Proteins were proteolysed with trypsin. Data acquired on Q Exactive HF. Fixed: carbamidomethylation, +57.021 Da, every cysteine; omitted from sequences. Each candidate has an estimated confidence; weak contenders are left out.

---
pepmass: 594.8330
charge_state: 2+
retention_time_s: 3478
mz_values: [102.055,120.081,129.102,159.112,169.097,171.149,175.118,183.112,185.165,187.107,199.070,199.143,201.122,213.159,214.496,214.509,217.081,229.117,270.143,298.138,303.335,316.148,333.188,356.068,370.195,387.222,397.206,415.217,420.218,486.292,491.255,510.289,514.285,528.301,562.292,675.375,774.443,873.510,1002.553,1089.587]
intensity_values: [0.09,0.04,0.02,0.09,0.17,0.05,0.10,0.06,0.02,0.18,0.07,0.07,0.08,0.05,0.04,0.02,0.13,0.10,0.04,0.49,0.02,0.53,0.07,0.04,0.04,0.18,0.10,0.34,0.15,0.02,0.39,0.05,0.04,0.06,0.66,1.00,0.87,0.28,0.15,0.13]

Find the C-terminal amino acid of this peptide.
Arginine, written R.

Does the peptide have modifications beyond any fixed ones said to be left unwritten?
No, none.

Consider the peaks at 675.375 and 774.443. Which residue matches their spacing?
Subtraction gives 99.068, which matches the residue mass of valine (V) (99.068).

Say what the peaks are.
y1 (175.118), y3 (333.188), y4 (420.218), y5 (491.255), y6 (562.292), y7 (675.375), y8 (774.443), y9 (873.510), y10 (1002.553), y11 (1089.587), b2 (187.107), b3 (316.148), b4 (415.217), b5 (514.285), b2-18 (169.097), b3-18 (298.138), b4-18 (397.206), a2 (159.112), a4 (387.222), a5 (486.292), VV-28 internal (171.149), VL-28 internal (185.165), SE-18 internal (199.070), VV internal (199.143), EV-28 internal (201.122), VL internal (213.159), SE internal (217.081), EV internal (229.117), imm. E (102.055)

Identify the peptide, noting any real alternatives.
{"VSEVVLAASGTR": "99%"}